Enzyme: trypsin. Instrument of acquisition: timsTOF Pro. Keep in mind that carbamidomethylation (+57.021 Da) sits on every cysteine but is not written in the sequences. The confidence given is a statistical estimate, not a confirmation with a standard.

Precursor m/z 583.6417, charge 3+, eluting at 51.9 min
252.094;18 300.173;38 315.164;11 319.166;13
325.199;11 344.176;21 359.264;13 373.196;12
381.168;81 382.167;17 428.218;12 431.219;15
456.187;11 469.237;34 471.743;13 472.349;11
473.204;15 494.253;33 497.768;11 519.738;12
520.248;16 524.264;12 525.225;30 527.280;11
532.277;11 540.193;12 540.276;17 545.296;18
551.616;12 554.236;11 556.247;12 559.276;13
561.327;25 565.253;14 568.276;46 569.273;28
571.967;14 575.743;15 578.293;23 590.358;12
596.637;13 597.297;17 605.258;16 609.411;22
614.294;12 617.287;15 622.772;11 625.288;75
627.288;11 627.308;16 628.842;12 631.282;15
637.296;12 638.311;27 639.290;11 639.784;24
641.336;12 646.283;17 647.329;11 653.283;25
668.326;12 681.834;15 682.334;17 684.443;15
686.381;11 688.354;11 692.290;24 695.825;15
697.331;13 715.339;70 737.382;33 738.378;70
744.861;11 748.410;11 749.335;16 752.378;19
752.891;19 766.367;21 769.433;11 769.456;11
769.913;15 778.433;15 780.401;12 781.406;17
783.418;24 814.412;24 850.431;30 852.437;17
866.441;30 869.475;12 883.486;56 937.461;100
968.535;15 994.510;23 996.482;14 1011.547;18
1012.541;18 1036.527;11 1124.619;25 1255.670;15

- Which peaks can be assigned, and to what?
  y3 +LVK	359.264
y4 +L	472.349
y5 +H	609.411
y6 +C	769.433
y7 +N	883.486
y8 +Q	1011.547
y9 +L	1124.619
y10 +M	1255.670
b3 +GHW	381.168
b4 +L	494.253
b5 +M	625.288
b6 +L	738.378
b7 +Q	866.441
b10^2 +NCH	639.290
b11^2 +L	695.825
b12^2 +L	752.378
y8-NH3	994.510
y8-NH3^2	497.768
a5	597.297
int(CHLL)	524.264
int(NCHL)	525.225
int(HWLM)	568.276

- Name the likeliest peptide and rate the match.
  * GHWLMLQNCHLLVK - confident

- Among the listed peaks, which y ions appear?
  y3, y4, y5, y6, y7, y8, y9 and y10.